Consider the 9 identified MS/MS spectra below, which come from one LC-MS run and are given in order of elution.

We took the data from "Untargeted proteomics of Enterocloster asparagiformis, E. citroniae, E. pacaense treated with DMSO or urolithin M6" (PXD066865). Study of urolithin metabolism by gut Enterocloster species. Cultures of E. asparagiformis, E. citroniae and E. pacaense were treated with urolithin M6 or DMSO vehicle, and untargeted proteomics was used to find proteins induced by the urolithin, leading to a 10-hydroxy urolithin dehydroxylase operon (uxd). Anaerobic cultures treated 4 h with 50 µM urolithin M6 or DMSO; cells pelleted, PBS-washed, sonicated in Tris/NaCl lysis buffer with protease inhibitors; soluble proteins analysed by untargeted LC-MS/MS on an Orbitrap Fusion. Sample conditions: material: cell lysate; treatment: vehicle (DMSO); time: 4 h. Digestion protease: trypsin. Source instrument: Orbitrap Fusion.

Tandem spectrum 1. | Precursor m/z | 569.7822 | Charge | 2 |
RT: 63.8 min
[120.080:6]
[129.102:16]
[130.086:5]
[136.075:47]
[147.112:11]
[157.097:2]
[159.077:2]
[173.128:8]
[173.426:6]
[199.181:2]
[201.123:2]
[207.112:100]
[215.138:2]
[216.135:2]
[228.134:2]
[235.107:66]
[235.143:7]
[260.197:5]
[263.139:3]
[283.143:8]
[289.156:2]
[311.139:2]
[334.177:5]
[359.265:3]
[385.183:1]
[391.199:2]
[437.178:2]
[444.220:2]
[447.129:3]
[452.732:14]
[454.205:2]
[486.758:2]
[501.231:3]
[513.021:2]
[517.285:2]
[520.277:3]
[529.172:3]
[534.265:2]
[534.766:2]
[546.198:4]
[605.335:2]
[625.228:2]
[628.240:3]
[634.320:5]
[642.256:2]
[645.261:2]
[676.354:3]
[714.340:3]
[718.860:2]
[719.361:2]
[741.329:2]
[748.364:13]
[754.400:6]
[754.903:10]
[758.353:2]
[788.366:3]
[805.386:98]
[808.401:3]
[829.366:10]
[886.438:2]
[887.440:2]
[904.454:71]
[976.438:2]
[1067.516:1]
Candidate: AYVGNNC[+58.0055]VIK
Reliability: 0.90
Not ruled out: nothing close
Fragment matches: 147.112 [y1], 260.197 [y2], 359.265 [y3], 520.277 [y4], 634.320 [y5], 748.364 [y6], 805.386 [y7], 904.454 [y8], 452.732 [y8++], 1067.516 [y9], 534.265 [y9++], 235.107 [b2], 334.177 [b3], 391.199 [b4], 129.102 [y1-H2O], 130.086 [y1-NH3], 788.366 [y7-NH3], 444.220 [y8-NH3++], 207.112 [a2], 157.097 [VG internal], 235.143 [YV-CO internal], 263.139 [YV internal], 385.183 [VGNN internal], 447.129 [GNNC[+58.0055] internal], 136.075 [imm Y]

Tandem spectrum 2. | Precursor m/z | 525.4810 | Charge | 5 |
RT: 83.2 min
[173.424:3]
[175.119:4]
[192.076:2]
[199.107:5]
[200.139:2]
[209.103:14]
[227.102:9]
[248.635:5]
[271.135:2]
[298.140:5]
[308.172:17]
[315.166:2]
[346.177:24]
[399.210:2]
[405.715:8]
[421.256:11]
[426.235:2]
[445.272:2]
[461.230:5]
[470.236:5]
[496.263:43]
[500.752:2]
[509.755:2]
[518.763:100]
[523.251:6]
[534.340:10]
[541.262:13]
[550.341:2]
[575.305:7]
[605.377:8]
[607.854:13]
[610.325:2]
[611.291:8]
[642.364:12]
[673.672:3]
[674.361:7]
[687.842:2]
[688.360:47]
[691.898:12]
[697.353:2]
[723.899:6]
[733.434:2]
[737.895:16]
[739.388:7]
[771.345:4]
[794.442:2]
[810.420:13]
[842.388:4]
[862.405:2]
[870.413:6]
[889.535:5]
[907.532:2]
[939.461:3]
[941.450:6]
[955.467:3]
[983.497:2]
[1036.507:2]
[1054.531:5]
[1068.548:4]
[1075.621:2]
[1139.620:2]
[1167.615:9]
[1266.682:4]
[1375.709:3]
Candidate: AHVILAGARPIDC[+58.0055]VIPEAKDPSHR
Reliability: 0.90
Not ruled out: nothing close
Fragment matches: 175.119 [y1], 399.210 [y3], 496.263 [y4], 248.635 [y4++], 611.291 [y5], 739.388 [y6], 810.420 [y7], 405.715 [y7++], 939.461 [y8], 470.236 [y8++], 1036.507 [y9], 518.763 [y9++], 346.177 [y9+++], 575.305 [y10++], 673.672 [y18+++], 697.353 [y19+++], 209.103 [b2], 308.172 [b3], 421.256 [b4], 534.340 [b5], 605.377 [b6], 733.434 [b8], 889.535 [b9], 445.272 [b9++], 550.341 [b11++], 607.854 [b12++], 1375.709 [b13], 688.360 [b13++], 737.895 [b14++], 794.442 [b15++], 461.230 [y8-H2O++], 509.755 [y9-H2O++], 199.107 [PE-CO internal], 200.139 [AK internal], 227.102 [PE internal], 298.140 [PEA internal], 315.166 [AKD internal], 426.235 [PEAK internal], 541.262 [PEAKD internal]

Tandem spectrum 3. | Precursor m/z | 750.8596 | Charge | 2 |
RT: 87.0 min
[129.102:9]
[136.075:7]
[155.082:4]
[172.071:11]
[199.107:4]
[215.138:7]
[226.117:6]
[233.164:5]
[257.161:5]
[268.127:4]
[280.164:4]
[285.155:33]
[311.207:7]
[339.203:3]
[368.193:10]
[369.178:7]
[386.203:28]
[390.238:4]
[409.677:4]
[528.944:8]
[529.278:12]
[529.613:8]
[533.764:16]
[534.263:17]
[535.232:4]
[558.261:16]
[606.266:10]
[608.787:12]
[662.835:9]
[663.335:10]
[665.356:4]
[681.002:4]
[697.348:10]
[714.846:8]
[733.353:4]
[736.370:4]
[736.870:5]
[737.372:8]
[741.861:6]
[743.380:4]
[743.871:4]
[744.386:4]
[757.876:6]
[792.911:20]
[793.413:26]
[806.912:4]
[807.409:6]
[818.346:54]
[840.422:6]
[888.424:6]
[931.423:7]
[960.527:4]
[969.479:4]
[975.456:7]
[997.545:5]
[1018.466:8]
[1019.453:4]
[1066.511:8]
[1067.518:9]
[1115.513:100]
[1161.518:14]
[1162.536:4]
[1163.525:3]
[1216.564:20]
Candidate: NGLTPSLPDAAGC[+58.0055]AR
Reliability: 0.90
Not ruled out: nothing close
Fragment matches: 535.232 [y5], 606.266 [y6], 818.346 [y8], 409.677 [y8++], 931.423 [y9], 1018.466 [y10], 1115.513 [y11], 558.261 [y11++], 1216.564 [y12], 608.787 [y12++], 172.071 [b2], 285.155 [b3], 386.203 [b4], 268.127 [b3-NH3], 368.193 [b4-H2O], 369.178 [b4-NH3], 665.356 [b7-H2O], 257.161 [a3], 741.861 [parent-H2O++], 199.107 [TP internal], 215.138 [LT internal]

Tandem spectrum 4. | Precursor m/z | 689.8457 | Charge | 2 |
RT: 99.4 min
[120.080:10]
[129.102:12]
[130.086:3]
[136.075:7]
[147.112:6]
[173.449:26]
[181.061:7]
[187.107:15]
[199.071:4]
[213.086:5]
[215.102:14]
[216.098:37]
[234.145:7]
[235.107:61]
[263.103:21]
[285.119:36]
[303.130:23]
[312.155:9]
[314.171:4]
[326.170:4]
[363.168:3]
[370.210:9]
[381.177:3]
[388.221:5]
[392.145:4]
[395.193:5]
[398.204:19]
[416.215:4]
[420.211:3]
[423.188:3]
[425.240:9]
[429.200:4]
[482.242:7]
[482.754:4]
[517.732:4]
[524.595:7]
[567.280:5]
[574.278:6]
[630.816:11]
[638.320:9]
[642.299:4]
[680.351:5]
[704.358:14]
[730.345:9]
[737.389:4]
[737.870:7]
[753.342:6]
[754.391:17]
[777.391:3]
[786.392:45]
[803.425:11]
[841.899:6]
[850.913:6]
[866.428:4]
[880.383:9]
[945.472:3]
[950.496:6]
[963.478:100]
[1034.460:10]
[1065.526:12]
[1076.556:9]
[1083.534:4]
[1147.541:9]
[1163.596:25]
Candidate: SQSLPLDAFADSK
Reliability: 0.99
Not ruled out: nothing close
Calculated monoisotopic mass: 1377.6776 Da | Order not fixed by the main ion series: S1-Q2, A10-D11
Fragment matches: 147.112 [y1], 234.145 [y2], 420.211 [y4], 567.280 [y5], 638.320 [y6], 753.342 [y7], 866.428 [y8], 963.478 [y9], 482.242 [y9++], 1076.556 [y10], 1163.596 [y11], 216.098 [b2], 303.130 [b3], 416.215 [b4], 129.102 [y1-H2O], 130.086 [y1-NH3], 945.472 [y9-H2O], 199.071 [b2-NH3], 285.119 [b3-H2O], 398.204 [b4-H2O], 388.221 [a4], 326.170 [PLD internal], 120.080 [imm F]

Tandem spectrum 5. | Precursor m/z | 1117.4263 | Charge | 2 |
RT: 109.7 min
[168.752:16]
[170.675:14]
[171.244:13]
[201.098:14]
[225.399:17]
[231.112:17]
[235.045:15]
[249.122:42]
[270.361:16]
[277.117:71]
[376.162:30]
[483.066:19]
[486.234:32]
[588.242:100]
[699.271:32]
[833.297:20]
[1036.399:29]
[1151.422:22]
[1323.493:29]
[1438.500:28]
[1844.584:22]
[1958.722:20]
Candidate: EFIGGYEDGDDGFDEPDGHY
Reliability: 0.90
Not ruled out: nothing close
Calculated monoisotopic mass: 2232.8396 Da | Order not fixed by the main ion series: E1-F2, I3-E7, G9-D10, G12-E15, P16-D17, G18-Y20
Fragment matches: 376.162 [y3], 588.242 [y5], 1036.399 [y9], 1151.422 [y10], 1323.493 [y12], 1438.500 [y13], 277.117 [b2], 699.271 [y6-H2O], 486.234 [b5-H2O], 249.122 [a2]

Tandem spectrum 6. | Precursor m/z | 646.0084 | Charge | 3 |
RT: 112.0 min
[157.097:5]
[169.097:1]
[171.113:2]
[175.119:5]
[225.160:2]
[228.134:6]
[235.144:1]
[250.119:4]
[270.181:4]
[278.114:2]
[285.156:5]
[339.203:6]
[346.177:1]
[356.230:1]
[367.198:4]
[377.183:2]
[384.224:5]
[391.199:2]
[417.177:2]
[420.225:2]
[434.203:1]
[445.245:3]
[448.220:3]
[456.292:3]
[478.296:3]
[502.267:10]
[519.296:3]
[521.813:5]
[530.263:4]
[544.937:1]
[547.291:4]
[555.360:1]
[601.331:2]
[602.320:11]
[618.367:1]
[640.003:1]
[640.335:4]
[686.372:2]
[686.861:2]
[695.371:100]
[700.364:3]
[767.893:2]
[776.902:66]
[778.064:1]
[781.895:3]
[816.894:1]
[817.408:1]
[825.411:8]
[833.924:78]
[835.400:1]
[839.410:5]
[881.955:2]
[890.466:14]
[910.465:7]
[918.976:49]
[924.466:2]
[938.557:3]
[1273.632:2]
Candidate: VGLNYVSC[+58.0055]SPFRVPIAR
Reliability: 0.90
Not ruled out: nothing close
Fragment matches: 175.119 [y1], 456.292 [y4], 555.360 [y5], 356.230 [y6++], 478.296 [y8++], 521.813 [y9++], 602.320 [y10++], 695.371 [y12++], 776.902 [y13++], 833.924 [y14++], 890.466 [y15++], 918.976 [y16++], 157.097 [b2], 270.181 [b3], 384.224 [b4], 547.291 [b5], 938.557 [y8-NH3], 1273.632 [y11-NH3], 686.372 [y12-H2O++], 686.861 [y12-NH3++], 767.893 [y13-H2O++], 825.411 [y14-NH3++], 881.955 [y15-NH3++], 910.465 [y16-NH3++], 367.198 [b4-NH3], 530.263 [b5-NH3], 519.296 [a5], 640.003 [parent-H2O+++], 640.335 [parent-NH3+++], 171.113 [GL internal], 228.134 [LN internal], 250.119 [NY-CO internal], 278.114 [NY internal], 285.156 [GLN internal], 377.183 [NYV internal], 391.199 [LNY internal], 448.220 [GLNY internal]

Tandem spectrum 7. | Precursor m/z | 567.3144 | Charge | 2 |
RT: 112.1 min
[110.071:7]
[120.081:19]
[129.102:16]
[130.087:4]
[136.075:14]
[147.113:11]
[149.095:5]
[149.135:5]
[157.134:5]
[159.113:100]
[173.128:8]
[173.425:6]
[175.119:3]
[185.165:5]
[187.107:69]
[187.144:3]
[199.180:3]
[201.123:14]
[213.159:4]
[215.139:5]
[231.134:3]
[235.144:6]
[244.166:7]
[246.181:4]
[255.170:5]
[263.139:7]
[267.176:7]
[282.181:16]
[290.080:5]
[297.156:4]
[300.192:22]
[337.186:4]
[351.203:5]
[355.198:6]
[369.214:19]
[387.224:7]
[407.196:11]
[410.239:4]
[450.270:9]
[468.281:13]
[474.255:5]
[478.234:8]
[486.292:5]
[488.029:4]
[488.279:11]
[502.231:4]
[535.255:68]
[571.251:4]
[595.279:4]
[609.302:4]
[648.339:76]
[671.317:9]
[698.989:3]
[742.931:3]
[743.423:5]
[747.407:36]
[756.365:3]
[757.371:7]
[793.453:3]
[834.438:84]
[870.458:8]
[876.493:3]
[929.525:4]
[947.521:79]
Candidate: SVLSVLGAC[+58.0055]VK
Reliability: 0.90
Not ruled out: nothing close
Fragment matches: 147.113 [y1], 246.181 [y2], 407.196 [y3], 478.234 [y4], 535.255 [y5], 648.339 [y6], 747.407 [y7], 834.438 [y8], 947.521 [y9], 187.107 [b2], 300.192 [b3], 387.224 [b4], 486.292 [b5], 129.102 [y1-H2O], 130.087 [y1-NH3], 282.181 [b3-H2O], 369.214 [b4-H2O], 468.281 [b5-H2O], 159.113 [a2], 173.128 [LS-CO internal], 185.165 [VL-CO internal], 201.123 [LS internal], 213.159 [VL internal], 290.080 [GAC[+58.0055] internal]

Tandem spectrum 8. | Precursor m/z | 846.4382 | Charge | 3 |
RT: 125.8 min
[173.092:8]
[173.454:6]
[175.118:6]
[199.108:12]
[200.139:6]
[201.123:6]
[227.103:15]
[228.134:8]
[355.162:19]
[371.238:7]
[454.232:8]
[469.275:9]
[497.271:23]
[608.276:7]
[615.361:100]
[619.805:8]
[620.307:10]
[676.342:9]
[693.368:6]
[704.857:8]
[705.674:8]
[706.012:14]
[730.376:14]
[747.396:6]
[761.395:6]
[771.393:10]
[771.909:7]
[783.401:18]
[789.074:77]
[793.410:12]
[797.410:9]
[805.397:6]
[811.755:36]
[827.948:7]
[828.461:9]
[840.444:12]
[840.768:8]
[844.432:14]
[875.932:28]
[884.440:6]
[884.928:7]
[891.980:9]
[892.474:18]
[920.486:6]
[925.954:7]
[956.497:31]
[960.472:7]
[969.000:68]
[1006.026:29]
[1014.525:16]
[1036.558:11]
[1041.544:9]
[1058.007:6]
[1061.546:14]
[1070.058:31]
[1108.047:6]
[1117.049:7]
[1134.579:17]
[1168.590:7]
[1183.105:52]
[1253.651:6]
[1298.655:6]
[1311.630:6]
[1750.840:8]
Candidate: ATPEQVEQIREELGLNDPFPVR
Reliability: 0.99
Not ruled out: nothing close
Calculated monoisotopic mass: 2536.2922 Da | Order not fixed by the main ion series: A1-T2, R10-L13, G14-L15, P18-F19, P20-V21
Fragment matches: 175.118 [y1], 371.238 [y3], 615.361 [y5], 730.376 [y6], 844.432 [y7], 1014.525 [y9], 771.393 [y13++], 827.948 [y14++], 891.980 [y15++], 956.497 [y16++], 1006.026 [y17++], 1070.058 [y18++], 1134.579 [y19++], 1183.105 [y20++], 789.074 [y20+++], 173.092 [b2], 1061.546 [y18-NH3++], 840.444 [parent-H2O+++], 840.768 [parent-NH3+++], 199.108 [TP internal], 200.139 [QV-CO internal], 227.103 [PE internal], 228.134 [QV internal], 355.162 [PEQ internal], 892.474 [y15++ isotope]

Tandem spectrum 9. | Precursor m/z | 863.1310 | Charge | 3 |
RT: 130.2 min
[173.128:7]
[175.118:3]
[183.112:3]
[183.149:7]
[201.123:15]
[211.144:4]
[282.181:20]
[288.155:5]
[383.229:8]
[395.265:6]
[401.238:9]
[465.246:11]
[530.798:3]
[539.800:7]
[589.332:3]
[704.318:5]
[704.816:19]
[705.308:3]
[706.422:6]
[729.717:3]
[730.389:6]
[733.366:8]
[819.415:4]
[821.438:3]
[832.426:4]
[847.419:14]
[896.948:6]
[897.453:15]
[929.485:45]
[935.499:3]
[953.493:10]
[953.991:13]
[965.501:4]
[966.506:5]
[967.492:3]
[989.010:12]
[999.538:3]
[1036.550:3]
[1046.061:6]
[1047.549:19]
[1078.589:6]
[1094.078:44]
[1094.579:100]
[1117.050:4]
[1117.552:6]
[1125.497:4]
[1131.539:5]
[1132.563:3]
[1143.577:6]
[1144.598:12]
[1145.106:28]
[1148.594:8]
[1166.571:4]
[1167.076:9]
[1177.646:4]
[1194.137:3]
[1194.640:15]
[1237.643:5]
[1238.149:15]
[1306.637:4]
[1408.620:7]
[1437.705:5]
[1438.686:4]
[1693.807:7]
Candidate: ISVTPIALVGGAAC[+58.0055]KTPEDFVTIAR
Reliability: 0.90
Not ruled out: nothing close
Fragment matches: 175.118 [y1], 706.422 [y6], 821.438 [y7], 1047.549 [y9], 1148.594 [y10], 1437.705 [y12], 1693.807 [y16], 847.419 [y16++], 896.948 [y17++], 953.493 [y18++], 989.010 [y19++], 1094.078 [y21++], 1144.598 [y22++], 1194.137 [y23++], 1237.643 [y24++], 201.123 [b2], 401.238 [b4], 1036.550 [y20-H2O++], 183.112 [b2-H2O], 282.181 [b3-H2O], 383.229 [b4-H2O], 173.128 [a2], 288.155 [SVT internal], 395.265 [PIAL internal], 953.991 [y18++ isotope], 1094.579 [y21++ isotope], 1145.106 [y22++ isotope], 1238.149 [y24++ isotope]